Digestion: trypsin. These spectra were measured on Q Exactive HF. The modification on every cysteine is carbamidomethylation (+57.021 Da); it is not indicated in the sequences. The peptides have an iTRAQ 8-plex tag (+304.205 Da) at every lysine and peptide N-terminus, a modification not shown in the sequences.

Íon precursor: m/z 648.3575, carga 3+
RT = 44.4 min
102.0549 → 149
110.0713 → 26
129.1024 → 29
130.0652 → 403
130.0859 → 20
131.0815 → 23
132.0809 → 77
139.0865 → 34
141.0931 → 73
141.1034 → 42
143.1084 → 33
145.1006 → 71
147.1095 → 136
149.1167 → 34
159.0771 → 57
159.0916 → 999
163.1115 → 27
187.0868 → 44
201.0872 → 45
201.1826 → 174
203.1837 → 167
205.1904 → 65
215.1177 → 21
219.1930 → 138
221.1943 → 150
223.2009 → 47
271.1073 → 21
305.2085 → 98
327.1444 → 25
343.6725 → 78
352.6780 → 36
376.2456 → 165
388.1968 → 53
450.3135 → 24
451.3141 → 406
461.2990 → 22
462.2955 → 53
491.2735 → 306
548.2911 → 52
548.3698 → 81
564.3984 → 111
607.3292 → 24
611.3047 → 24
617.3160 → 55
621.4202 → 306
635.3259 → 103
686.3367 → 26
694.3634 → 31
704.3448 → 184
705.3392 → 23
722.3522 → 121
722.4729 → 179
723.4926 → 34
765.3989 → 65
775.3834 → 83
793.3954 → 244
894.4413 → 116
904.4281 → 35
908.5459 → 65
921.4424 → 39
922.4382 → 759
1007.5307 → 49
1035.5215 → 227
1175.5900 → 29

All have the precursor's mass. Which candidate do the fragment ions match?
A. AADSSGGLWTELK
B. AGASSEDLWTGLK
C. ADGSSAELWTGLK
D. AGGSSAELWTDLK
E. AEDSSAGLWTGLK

ADGSSAELWTGLK, labeled C. Tally of matched b and y ions: 4 for A, 8 for B, 13 for C, 3 for D and 8 for E.

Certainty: 99%
Marked peaks:
102.0549 → immonium E
131.0815 → SA-CO internal
159.0771 → SA internal
159.0916 → immonium W
201.0872 → AE internal
305.2085 → intact tag
376.2456 → b1
451.3141 → y1
491.2735 → b2
548.2911 → b3
564.3984 → y2
607.3292 → a4
617.3160 → b4-H2O
621.4202 → y3
635.3259 → b4
694.3634 → a5
704.3448 → b5-H2O
722.3522 → b5
722.4729 → y4
765.3989 → a6
775.3834 → b6-H2O
793.3954 → b6
894.4413 → a7
904.4281 → b7-H2O
908.5459 → y5
922.4382 → b7
1007.5307 → a8
1035.5215 → b8